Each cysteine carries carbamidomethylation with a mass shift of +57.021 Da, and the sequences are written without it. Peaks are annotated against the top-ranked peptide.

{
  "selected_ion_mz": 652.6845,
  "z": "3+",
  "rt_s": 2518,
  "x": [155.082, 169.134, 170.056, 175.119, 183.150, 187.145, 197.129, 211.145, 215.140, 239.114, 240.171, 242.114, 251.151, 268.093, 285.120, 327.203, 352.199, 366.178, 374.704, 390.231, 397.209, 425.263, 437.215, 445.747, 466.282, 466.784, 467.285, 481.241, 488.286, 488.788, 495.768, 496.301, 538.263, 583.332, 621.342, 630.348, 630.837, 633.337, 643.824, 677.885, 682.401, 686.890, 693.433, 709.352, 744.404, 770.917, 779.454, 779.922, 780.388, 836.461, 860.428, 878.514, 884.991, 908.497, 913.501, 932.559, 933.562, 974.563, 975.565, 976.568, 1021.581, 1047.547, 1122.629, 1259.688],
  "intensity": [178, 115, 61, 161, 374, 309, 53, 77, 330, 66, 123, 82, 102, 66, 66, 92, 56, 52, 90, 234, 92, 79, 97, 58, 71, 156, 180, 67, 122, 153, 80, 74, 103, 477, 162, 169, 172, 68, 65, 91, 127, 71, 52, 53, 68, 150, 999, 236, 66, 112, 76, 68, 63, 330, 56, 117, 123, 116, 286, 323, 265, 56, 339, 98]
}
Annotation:
175.119,y1
425.263,y3
496.301,y4
583.332,y5
682.401,y6
779.454,y7
390.231,y7 2+
908.497,y8
1021.581,y9
1122.629,y10
1259.688,y11
630.348,y11 2+
686.890,y12 2+
744.404,y13 2+
779.922,y14 2+
836.461,y15 2+
884.991,y16 2+
913.501,y17 2+
285.120,b3
445.747,y8-H2O 2+
621.342,y11-H2O 2+
677.885,y12-H2O 2+
770.917,y14-H2O 2+
170.056,b2-H2O
155.082,internal-GP
169.134,internal-PV-CO
183.150,internal-PI-CO
187.145,internal-TL-CO
197.129,internal-PV
211.145,internal-PI
215.140,internal-TL
239.114,internal-HT
251.151,internal-IH
352.199,internal-IHT
366.178,internal-DIH
397.209,internal-PIAD
437.215,internal-ADIH
481.241,internal-HTLE
Sequences that fit:
1. [Carbamyl]-SGPIADIHTLEPVSAHIR (0.90)
PTMs: carbamylation on the N-terminus | Precursor error: +4.7 ppm | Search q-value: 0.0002 | Protein's organism: Candidatus Nitrospira | Order not fixed by the main ion series: H16-I17

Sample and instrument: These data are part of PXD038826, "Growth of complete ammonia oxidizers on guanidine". The sample is from Candidatus Nitrospira inopinata. Digestion of the proteins employed trypsin. Fragmentation by HCD; spectra measured on Q Exactive HF.